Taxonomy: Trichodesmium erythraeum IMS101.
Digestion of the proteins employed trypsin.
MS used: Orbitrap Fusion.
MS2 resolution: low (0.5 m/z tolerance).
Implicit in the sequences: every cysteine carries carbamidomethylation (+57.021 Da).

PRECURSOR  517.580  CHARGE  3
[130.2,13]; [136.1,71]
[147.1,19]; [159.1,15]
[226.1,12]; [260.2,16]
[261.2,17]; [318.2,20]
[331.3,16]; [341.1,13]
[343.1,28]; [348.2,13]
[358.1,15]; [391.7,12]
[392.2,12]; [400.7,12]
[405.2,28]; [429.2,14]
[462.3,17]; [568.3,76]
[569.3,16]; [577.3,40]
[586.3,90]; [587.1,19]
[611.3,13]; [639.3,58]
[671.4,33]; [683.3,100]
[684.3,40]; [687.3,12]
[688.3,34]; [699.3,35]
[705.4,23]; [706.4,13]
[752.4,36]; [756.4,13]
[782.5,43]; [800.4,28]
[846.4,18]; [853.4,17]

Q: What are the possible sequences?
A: DARPQDYQDMAIK 0.99

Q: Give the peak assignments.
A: 683.3 (b6), 568.3 (b5), 136.1 (immonium Y), 577.3 (y5), 684.3 (b6 isotope), 343.1 (b3), 705.4 (y6), 147.1 (y1), 846.4 (b7), 462.3 (y4), 331.3 (y3), 260.2 (y2), 569.3 (b5 isotope), 159.1 (a2), 706.4 (y6 isotope), 687.3 (y6-H2O)

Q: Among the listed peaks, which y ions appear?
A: y1, y2, y3, y4, y5 and y6.

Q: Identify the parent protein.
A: Chorismate synthase (aroC, Q110N5), residues 88 to 100.